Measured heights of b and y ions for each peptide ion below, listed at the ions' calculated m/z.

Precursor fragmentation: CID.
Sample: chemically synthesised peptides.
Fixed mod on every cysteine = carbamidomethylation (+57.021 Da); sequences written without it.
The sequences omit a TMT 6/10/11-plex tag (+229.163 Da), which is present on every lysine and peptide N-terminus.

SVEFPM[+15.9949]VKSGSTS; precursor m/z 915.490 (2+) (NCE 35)
{416.271, 200} [b(2)]
{545.313, 999} [b(3)]
{692.382, 799} [b(4)]
{696.902, 400} [b(8)²⁺]
{795.441, 200} [y(6)]
{812.444, 200} [b(11)²⁺]
{862.968, 400} [b(12)²⁺]
{1138.598, 599} [y(9)]
{1285.666, 200} [y(10)]

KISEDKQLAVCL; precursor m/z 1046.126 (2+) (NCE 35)
{587.428, 110} [b(1)]
{588.336, 20} [y(8)²⁺]
{694.939, 60} [b(6)²⁺]
{700.512, 40} [b(2)]
{703.381, 20} [y(6)]
{758.969, 280} [b(7)²⁺]
{787.544, 20} [b(3)]
{815.511, 340} [b(8)²⁺]
{851.029, 999} [b(9)²⁺]
{900.564, 859} [b(10)²⁺]
{916.587, 80} [b(4)]
{980.579, 180} [b(11)²⁺]
{1031.614, 330} [b(5)]
{1060.639, 270} [y(7)]
{1175.666, 50} [y(8)]
{1304.708, 10} [y(9)]
{1388.872, 10} [b(6)]
{1391.740, 50} [y(10)]
{1504.824, 50} [y(11)]
{1516.930, 10} [b(7)]

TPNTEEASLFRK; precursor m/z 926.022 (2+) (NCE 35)
{331.218, 263} [b(1)]
{376.276, 263} [y(1)]
{532.377, 26} [y(2)]
{542.314, 26} [b(3)]
{643.361, 26} [b(4)]
{679.445, 39} [y(3)]
{738.388, 158} [b(11)²⁺]
{760.917, 841} [y(11)²⁺]
{772.404, 184} [b(5)]
{792.529, 26} [y(4)]
{879.561, 131} [y(5)]
{901.446, 223} [b(6)]
{950.598, 223} [y(6)]
{972.484, 66} [b(7)]
{1059.516, 39} [b(8)]
{1079.641, 171} [y(7)]
{1208.684, 53} [y(8)]
{1309.731, 79} [y(9)]
{1319.668, 79} [b(10)]
{1423.774, 13} [y(10)]
{1475.769, 210} [b(11)]
{1520.827, 999} [y(11)]

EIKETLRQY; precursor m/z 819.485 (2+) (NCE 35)
{310.140, 23} [y(2)]
{359.213, 148} [b(1)]
{466.241, 79} [y(3)]
{472.297, 79} [b(2)]
{479.802, 45} [b(4)²⁺]
{530.326, 102} [b(5)²⁺]
{579.325, 79} [y(4)]
{583.840, 57} [y(7)²⁺]
{586.868, 170} [b(6)²⁺]
{640.382, 613} [y(8)²⁺]
{664.919, 999} [b(7)²⁺]
{680.373, 443} [y(5)]
{728.948, 919} [b(8)²⁺]
{809.415, 114} [y(6)]
{829.555, 125} [b(3)]
{958.597, 352} [b(4)]
{1059.645, 68} [b(5)]
{1166.673, 159} [y(7)]
{1172.729, 102} [b(6)]
{1279.757, 182} [y(8)]
{1328.830, 23} [b(7)]

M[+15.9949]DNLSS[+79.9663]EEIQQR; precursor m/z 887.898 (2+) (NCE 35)
{303.178, 150} [y(2)]
{377.206, 200} [b(1)]
{431.236, 559} [y(3)]
{485.206, 20} [y(7)²⁺]
{492.233, 999} [b(2)]
{528.721, 30} [y(8)²⁺]
{544.320, 789} [y(4)]
{585.264, 70} [y(9)²⁺]
{606.275, 180} [b(3)]
{642.285, 20} [y(10)²⁺]
{673.363, 849} [y(5)]
{699.798, 220} [y(11)²⁺]
{719.360, 390} [b(4)]
{802.405, 979} [y(6)]
{969.404, 220} [y(7)]
{973.390, 90} [b(6)]
{1056.436, 230} [y(8)]
{1102.432, 110} [b(7)]
{1169.520, 200} [y(9)]
{1231.475, 370} [b(8)]
{1283.563, 929} [y(10)]
{1344.559, 490} [b(9)]
{1398.590, 130} [y(11)]
{1472.618, 180} [b(10)]
{1600.676, 150} [b(11)]

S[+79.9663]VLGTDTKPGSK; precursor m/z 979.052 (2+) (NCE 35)
{376.276, 110} [y(1)]
{397.169, 30} [b(1)]
{463.308, 50} [y(2)]
{496.237, 10} [b(2)]
{520.329, 30} [y(3)]
{538.347, 120} [y(6)²⁺]
{595.861, 20} [y(7)²⁺]
{609.321, 90} [b(3)]
{617.382, 669} [y(4)]
{646.385, 20} [y(8)²⁺]
{666.343, 50} [b(4)]
{670.865, 10} [b(8)²⁺]
{674.895, 40} [y(9)²⁺]
{719.391, 839} [b(9)²⁺]
{731.438, 40} [y(10)²⁺]
{747.902, 30} [b(10)²⁺]
{767.390, 20} [b(5)]
{780.972, 130} [y(11)²⁺]
{791.418, 999} [b(11)²⁺]
{882.417, 420} [b(6)]
{1075.688, 769} [y(6)]
{1190.714, 80} [y(7)]
{1291.762, 40} [y(8)]
{1340.723, 100} [b(8)]
{1348.784, 150} [y(9)]
{1461.868, 80} [y(10)]
{1560.936, 40} [y(11)]
{1581.829, 10} [b(11)]

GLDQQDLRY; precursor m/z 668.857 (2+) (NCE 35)
{287.192, 10} [b(1)]
{338.182, 10} [y(2)]
{400.276, 30} [b(2)]
{451.266, 769} [y(3)]
{515.303, 360} [b(3)]
{566.293, 10} [y(4)]
{578.320, 120} [b(8)²⁺]
{643.361, 20} [b(4)]
{771.420, 30} [b(5)]
{822.410, 260} [y(6)]
{886.447, 999} [b(6)]
{937.437, 20} [y(7)]
{999.531, 30} [b(7)]

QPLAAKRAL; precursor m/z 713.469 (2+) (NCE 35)
{358.229, 440} [b(1)]
{359.240, 70} [y(3)]
{455.282, 20} [b(2)]
{534.352, 220} [b(6)²⁺]
{568.366, 50} [b(3)]
{612.403, 200} [b(7)²⁺]
{639.403, 100} [b(4)]
{647.922, 190} [b(8)²⁺]
{787.535, 60} [y(5)]
{858.572, 70} [y(6)]
{971.656, 20} [y(7)]
{1067.698, 50} [b(6)]
{1068.709, 999} [y(8)]